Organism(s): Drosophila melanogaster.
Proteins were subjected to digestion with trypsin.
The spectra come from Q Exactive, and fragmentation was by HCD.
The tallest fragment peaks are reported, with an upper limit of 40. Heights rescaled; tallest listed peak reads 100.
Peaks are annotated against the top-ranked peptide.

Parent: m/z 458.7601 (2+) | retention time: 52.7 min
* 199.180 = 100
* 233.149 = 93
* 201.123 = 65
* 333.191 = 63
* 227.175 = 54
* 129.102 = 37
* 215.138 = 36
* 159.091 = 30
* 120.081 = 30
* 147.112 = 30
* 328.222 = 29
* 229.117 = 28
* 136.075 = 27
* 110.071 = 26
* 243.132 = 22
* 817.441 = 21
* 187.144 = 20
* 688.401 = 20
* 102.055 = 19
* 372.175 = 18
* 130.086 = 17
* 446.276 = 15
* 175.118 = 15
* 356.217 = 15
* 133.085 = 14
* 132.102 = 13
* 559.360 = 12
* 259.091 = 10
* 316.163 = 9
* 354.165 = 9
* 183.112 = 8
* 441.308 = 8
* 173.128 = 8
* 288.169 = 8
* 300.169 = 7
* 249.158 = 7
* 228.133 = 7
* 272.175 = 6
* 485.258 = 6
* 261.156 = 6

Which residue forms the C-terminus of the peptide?
Residue: lysine (K).

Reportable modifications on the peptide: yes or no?
The answer is no.

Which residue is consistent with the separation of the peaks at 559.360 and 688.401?
The separation is 129.041, consistent with glutamate (E) at residue mass 129.043.

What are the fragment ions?
imm(E) (102.055), y1-H2O (129.102), y1-NH3 (130.086), y1 (147.112), imm(W) (159.091), a2 (201.123), b2 (229.117), y2-NH3 (316.163), y2 (333.191), internal EEL-H2O (354.165), internal ELL (356.217), internal EEL (372.175), y3 (446.276), internal EELL (485.258), y4 (559.360), y5 (688.401), y6 (817.441)

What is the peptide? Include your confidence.
VEELLWK
Conf.: 99%

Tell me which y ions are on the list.
y1, y2, y3, y4, y5 and y6.

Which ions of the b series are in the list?
b2.